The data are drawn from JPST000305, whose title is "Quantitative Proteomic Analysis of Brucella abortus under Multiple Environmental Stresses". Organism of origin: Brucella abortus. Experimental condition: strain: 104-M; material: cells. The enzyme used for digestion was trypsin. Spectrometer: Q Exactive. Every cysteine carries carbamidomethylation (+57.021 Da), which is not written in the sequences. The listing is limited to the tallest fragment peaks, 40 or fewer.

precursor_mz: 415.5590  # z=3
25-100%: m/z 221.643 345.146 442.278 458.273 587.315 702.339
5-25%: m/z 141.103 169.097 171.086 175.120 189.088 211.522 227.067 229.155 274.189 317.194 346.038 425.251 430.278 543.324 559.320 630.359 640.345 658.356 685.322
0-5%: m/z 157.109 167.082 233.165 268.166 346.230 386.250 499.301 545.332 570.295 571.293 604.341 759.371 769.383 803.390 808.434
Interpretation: RSTLEDTPAVR
Posterior probability: 0.99
Modifications: none | Formula: C51H89N17O19 | Error: +2.5 ppm | Matched intensity: 75% | Protein match: Large ribosomal subunit protein uL30 (rpmD, Q57CS6) | Measured neutral mass: 1243.655 Da
Ions assigned:
175.120	y1
274.189	y2
442.278	y4
221.643	y4 2+
543.324	y5
658.356	y6
458.273	b4
587.315	b5
702.339	b6
803.390	b7
157.109	y1-H2O
425.251	y4-NH3
640.345	y6-H2O
769.383	y7-H2O
570.295	b5-NH3
685.322	b6-NH3
317.194	a3
430.278	a4
559.320	a5
141.103	int PA-CO
169.097	int PA
189.088	int ST
268.166	int PAV